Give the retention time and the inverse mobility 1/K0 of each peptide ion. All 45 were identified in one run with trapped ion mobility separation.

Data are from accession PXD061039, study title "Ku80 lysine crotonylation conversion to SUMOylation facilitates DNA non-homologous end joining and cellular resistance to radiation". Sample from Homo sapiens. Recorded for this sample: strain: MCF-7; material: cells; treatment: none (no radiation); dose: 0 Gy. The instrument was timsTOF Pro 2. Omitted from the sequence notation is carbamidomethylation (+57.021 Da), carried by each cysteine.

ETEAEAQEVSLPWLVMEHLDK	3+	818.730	77.9	0.944
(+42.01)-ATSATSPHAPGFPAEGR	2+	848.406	26.1	1.130
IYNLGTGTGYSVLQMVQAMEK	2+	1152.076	81.5	1.283
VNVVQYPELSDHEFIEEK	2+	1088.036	47.4	1.239
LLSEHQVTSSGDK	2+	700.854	6.7	1.002
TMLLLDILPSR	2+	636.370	78.0	0.953
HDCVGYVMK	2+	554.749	8.1	0.898
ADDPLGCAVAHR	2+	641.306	14.0	0.970
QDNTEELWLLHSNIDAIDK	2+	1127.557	61.7	1.265
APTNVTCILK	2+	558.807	26.5	0.903
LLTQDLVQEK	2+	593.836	28.1	0.957
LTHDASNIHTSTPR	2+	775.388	5.5	1.067
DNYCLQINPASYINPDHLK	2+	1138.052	61.0	1.258
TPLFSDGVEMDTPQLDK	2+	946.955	54.7	1.151
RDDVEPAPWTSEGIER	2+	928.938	30.2	1.105
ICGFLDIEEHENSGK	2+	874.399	35.2	1.110
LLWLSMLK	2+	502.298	73.4	0.844
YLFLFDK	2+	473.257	57.1	0.822
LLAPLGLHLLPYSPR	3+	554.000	69.2	0.860
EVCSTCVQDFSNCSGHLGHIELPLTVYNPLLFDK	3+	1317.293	78.1	1.249
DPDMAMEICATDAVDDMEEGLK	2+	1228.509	78.3	1.272
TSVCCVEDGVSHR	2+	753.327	8.4	1.014
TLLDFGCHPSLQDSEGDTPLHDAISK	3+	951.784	53.8	1.045
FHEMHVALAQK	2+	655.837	10.5	0.979
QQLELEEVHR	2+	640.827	14.2	0.953
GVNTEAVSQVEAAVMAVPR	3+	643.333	67.6	0.923
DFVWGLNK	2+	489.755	45.6	0.817
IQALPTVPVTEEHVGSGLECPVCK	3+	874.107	48.5	1.018
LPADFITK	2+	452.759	29.3	0.812
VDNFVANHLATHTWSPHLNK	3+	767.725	32.4	1.028
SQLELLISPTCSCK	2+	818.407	47.5	1.060
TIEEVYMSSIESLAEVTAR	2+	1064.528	82.3	1.315
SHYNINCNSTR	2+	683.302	1.5	0.936
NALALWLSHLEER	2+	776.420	66.0	1.109
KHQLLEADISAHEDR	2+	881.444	9.1	1.100
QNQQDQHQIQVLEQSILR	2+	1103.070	48.9	1.228
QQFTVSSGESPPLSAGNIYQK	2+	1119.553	42.6	1.237
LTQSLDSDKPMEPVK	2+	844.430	17.1	1.111
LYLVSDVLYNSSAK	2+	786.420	57.3	1.083
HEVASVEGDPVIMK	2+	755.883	22.4	1.055
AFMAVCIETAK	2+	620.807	37.5	0.959
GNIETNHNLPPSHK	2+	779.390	5.3	1.034
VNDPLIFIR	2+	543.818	54.9	0.880
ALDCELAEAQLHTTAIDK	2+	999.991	38.2	1.258
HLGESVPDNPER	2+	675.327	8.4	0.966